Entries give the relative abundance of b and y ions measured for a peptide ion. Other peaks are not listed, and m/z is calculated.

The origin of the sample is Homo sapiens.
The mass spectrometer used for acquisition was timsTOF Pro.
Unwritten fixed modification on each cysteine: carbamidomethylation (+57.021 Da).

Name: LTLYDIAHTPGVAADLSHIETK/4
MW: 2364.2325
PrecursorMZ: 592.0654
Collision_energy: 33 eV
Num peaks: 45
215.139 23 b2
248.160 32 y2
314.177 12 y5++
328.223 2 b3
357.693 24 y6++
377.203 30 y3
414.235 32 y7++
464.250 12 b8++
471.748 23 y8++
490.287 50 y4
491.286 17 b4
507.267 32 y9++
542.785 26 y10++
563.301 12 b10++
591.811 11 b11++
592.320 5 y11++
606.313 12 b5
620.830 15 y12++
627.346 59 y5
641.346 8 b12++
669.357 53 y13++
712.383 8 b14++
714.378 100 y6
719.397 7 b6
719.880 10 y14++
788.410 12 y15++
790.435 2 b7
823.928 12 y16++
826.438 8 b16++
827.462 36 y7
880.471 8 y17++
927.493 2 b8
937.984 19 y18++
938.484 26 b18++
942.489 64 y8
1013.526 38 y9
1019.516 28 y19++
1028.541 6 b9
1076.058 22 y20++
1084.563 29 y10
1183.632 18 y11
1240.653 18 y12
1337.706 18 y13
1438.754 8 y14
1575.812 5 y15

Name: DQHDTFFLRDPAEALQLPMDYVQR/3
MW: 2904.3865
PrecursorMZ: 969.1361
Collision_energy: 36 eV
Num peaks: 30
381.152 26 b3
402.246 55 y3
454.718 88 y7++
511.260 78 y8++
565.309 27 y4
575.290 98 y9++
580.778 69 b9++
597.226 41 b5
638.291 60 b10++
680.336 54 y5
722.336 41 b12++
744.295 25 b6
811.377 25 y6
815.917 61 y14++
822.376 67 b14++
873.430 77 y15++
878.918 48 b15++
908.429 100 y7
942.947 50 b16++
999.489 41 b17++
1008.023 41 y17++
1021.514 89 y8
1081.557 50 y18++
1149.572 33 y9
1155.091 28 y19++
1252.581 23 b21++
1262.656 30 y10
1263.128 56 y21++
1275.575 50 b10
1331.658 29 y22++

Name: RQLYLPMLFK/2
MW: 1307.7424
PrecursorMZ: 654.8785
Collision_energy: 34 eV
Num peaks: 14
285.167 21 b2
294.181 73 y2
398.251 10 b3
407.265 30 y3
538.306 21 y4
561.314 36 b4
635.359 21 y5
674.398 100 b5
748.443 10 y6
771.451 4 b6
902.492 37 b7
1015.576 14 b8
1152.649 4 y9
1162.644 19 b9

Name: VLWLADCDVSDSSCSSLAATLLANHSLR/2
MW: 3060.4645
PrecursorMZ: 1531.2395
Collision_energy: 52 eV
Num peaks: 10
288.203 81 y2
375.235 44 y3
399.239 17 b3
512.323 100 b4
583.360 38 b5
697.374 16 y6
810.458 34 y7
923.542 17 y8
973.445 34 b8
1166.664 92 y11

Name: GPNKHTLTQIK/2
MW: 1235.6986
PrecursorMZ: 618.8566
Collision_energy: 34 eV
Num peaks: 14
269.124 48 b3
388.255 33 y3
397.219 31 b4
489.303 24 y4
534.278 39 b5
602.387 44 y5
635.326 23 b6
703.435 45 y6
748.410 19 b7
840.494 100 y7
968.589 38 y8
977.516 37 b9
1082.632 44 y9
1090.600 19 b10

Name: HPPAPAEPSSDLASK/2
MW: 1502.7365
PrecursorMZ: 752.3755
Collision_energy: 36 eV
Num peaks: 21
234.145 92 y2
235.119 69 b2
305.182 32 y3
332.172 24 b3
403.209 15 b4
418.266 100 y4
533.293 6 y5
571.299 30 b6
620.325 27 y6
700.341 87 b7
707.357 6 y7
804.410 96 y8
884.426 31 b9
933.452 6 y9
1086.485 28 b11
1101.542 28 y11
1172.579 14 y12
1199.569 23 b12
1269.632 28 y13
1270.606 21 b13
1366.685 23 y14

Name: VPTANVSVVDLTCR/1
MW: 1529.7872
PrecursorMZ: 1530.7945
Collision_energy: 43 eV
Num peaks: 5
335.150 38 y2
369.213 45 b4
549.281 100 y4
669.357 42 b7
949.477 18 y8

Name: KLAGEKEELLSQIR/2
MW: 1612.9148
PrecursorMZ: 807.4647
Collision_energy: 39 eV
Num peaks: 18
288.203 88 y2
313.223 24 b3
416.262 100 y3
499.287 11 b5
503.294 96 y4
616.378 62 y5
627.382 59 b6
729.462 58 y6
756.425 51 b7
858.504 49 y7
885.468 11 b8
987.547 63 y8
998.552 52 b9
1115.642 29 y9
1198.668 63 b11
1244.684 27 y10
1301.706 54 y11
1372.743 59 y12

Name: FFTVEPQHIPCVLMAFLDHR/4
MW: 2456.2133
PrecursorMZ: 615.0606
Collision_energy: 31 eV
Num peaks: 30
270.648 20 y4++
295.144 36 b2
312.178 100 y2
344.182 32 y5++
379.701 22 y6++
396.192 20 b3
427.205 48 y3
445.221 17 y7++
495.260 7 b4
501.763 13 y8++
540.289 37 y4
598.809 11 b10++
624.303 16 b5
678.824 33 b11++
679.839 33 y11++
687.357 52 y5
728.358 43 b12++
736.381 13 y12++
758.394 64 y6
868.940 7 y14++
889.435 54 y7
917.466 13 y15++
981.987 25 y16++
986.473 3 b8
1002.519 8 y8
1099.557 20 b9
1101.587 20 y9
1261.618 11 y10
1356.641 4 b11
1358.671 12 y11

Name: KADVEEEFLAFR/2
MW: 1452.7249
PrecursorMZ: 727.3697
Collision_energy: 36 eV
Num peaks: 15
315.166 20 b3
393.224 20 y3
414.235 88 b4
506.309 33 y4
543.277 29 b5
653.377 50 y5
672.320 55 b6
782.420 49 y6
801.362 35 b7
911.462 100 y7
948.431 10 b8
1040.505 8 y8
1139.573 17 y9
1254.600 9 y10
1325.637 34 y11

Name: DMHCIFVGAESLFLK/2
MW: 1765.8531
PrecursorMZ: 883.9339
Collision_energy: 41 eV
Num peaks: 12
260.197 19 y2
384.134 100 b3
407.265 83 y3
544.164 39 b4
607.381 20 y5
657.248 46 b5
864.483 24 y8
903.385 100 b7
960.407 20 b8
1031.444 39 b9
1223.703 19 y11
1360.602 43 b12

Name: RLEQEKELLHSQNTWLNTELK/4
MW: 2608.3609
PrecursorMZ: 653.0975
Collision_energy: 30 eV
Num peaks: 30
260.197 54 y2
389.239 48 y3
399.235 32 b3
452.250 60 y7++
490.287 8 y4
513.783 69 b8++
527.294 52 b4
570.325 43 b9++
604.330 58 y5
623.825 49 y10++
638.854 38 b10++
656.336 53 b5
682.370 100 b11++
717.414 48 y6
746.399 38 b12++
784.431 23 b6
792.412 58 y13++
803.421 44 b13++
848.954 34 y14++
853.945 64 b14++
903.493 8 y7
913.474 8 b7
913.476 36 y15++
946.984 31 b15++
1003.526 18 b16++
1004.541 8 y8
1060.548 20 b17++
1111.072 58 b18++
1118.584 47 y9
1139.642 9 b9

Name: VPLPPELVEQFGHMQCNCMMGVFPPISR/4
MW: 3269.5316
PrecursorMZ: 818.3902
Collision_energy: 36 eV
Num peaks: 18
197.128 42 b2
262.151 33 y2
285.174 49 y5++
310.213 34 b3
358.708 39 y6++
472.288 25 y4
567.794 6 y10++
569.341 100 y5
716.409 65 y6
746.445 7 b7
815.477 13 y7
851.935 22 b15++
872.499 24 y8
914.395 13 y15++
988.971 29 b17++
1003.539 15 y9
1068.987 33 b18++
1228.538 23 b21++